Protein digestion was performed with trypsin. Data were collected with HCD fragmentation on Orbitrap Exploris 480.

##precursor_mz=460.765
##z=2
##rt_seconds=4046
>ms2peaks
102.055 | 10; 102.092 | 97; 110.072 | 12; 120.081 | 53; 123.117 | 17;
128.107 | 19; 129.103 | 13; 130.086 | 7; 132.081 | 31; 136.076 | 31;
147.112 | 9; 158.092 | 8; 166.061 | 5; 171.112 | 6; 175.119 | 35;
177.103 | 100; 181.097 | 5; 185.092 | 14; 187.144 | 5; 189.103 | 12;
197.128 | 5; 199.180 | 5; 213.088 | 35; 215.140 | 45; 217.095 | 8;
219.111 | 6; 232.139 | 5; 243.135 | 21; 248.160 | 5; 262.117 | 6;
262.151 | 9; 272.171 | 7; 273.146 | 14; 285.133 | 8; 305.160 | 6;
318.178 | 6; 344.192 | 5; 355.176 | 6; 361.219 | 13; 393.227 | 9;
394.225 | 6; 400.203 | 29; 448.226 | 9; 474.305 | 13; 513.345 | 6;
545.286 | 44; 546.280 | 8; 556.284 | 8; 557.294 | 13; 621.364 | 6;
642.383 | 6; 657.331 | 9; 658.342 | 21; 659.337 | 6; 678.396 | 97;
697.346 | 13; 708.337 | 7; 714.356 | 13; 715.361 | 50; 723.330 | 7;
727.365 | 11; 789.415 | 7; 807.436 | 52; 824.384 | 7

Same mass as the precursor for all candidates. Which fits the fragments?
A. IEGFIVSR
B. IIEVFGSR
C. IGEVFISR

IEGFIVSR, listed as A.

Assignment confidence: 99%
Assigned peaks:
  102.055 imm E
  120.081 imm F
  158.092 y1-17
  175.119 y1
  215.140 a2
  243.135 b2
  262.151 y2
  344.192 y3-17
  361.219 y3
  474.305 y4
  678.396 y6
  807.436 y7